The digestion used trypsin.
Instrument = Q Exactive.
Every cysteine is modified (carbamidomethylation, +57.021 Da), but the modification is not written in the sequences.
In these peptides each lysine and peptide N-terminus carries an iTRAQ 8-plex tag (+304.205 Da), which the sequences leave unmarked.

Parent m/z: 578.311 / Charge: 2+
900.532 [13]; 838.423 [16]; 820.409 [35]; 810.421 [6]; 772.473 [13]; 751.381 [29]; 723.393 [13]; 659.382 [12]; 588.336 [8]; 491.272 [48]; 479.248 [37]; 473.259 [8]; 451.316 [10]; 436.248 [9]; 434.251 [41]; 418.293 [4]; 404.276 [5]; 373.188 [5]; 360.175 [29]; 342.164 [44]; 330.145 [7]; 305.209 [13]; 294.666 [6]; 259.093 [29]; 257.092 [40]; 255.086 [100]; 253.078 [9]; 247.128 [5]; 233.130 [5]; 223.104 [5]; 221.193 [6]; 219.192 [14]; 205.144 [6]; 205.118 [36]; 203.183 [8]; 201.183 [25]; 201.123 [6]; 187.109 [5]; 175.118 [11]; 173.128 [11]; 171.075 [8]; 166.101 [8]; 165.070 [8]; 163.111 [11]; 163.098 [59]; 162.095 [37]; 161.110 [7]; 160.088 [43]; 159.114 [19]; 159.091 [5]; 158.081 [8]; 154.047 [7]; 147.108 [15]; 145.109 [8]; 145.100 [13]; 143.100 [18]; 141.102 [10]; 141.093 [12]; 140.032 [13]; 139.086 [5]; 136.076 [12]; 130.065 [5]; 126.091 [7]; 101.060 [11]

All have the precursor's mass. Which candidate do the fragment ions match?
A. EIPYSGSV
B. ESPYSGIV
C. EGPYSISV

C
Match counts for b and y ions: 2 for A, 1 for B and 6 for C.

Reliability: 99%
Ion assignments:
- imm. Y, 136.076
- y2-H2O, 187.109
- y2, 205.118
- intact tag, 305.209
- b1, 434.251
- b2-H2O, 473.259
- b2, 491.272
- b3, 588.336
- a4, 723.393
- b4, 751.381
- a5, 810.421
- b5-H2O, 820.409
- b5, 838.423